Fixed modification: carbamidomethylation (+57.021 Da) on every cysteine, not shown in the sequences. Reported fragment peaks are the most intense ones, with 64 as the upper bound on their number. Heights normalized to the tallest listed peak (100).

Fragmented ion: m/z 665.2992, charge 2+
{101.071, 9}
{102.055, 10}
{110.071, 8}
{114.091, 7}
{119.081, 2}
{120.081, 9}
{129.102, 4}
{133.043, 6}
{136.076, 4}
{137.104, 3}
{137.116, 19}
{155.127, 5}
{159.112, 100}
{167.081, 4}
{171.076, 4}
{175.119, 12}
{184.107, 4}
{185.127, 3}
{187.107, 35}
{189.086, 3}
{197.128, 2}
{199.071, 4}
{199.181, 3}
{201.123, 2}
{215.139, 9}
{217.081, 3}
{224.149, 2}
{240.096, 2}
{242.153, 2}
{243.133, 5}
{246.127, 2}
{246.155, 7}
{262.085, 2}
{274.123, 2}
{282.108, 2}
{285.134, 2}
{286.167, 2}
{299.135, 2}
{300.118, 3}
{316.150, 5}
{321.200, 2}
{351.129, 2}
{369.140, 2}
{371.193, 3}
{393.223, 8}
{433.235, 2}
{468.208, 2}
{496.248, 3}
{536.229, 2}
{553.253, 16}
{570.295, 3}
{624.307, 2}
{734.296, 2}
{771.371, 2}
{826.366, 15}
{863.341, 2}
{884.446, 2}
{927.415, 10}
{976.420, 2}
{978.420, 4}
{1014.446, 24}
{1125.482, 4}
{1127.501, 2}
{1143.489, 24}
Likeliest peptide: SVESTCLCFAR
Probability correct: 0.99
PTMs: only the fixed ones
Formula: C54H88N16O19S2
Theoretical neutral mass: 1328.5853 Da
Precursor mass error: -1.1 ppm
Matched intensity: 68%
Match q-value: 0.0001
Protein: E3 ubiquitin-protein ligase TRIP12 (TRIP12, Q14669)
Position in protein: 618-628
Observed mass: 1328.584 Da
Order taken from the database: S1-V2, C6-L7
Marked peaks: E immonium 102.055, F immonium 120.081, C(cam) immonium 133.043, a2 159.112, internal-ST-H2O 171.076, y1 175.119, b2 187.107, internal-ST 189.086, internal-ES-H2O 199.071, internal-ES 217.081, internal-CL-CO 246.127, y2 246.155, internal-TC 262.085, internal-CL 274.123, b3 316.150, y3 393.223, y4-NH3 536.229, y4 553.253, y6 826.366, y7 927.415, y8 1014.446, y9-H2O 1125.482, y9 1143.489

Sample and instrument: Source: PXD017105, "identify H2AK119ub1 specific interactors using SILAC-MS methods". Organism of origin: Homo sapiens. Sample details: strain: HEK293T; material: nuclear extract pull-down; extract: mononucleosome pull-down, in-gel digest; bait: H2AK119ub1 mononucleosome and unmodified H2A mononucleosome mixed. Enzyme used for proteolysis: trypsin. The fragmentation method was HCD, and the measurements were made on Q Exactive.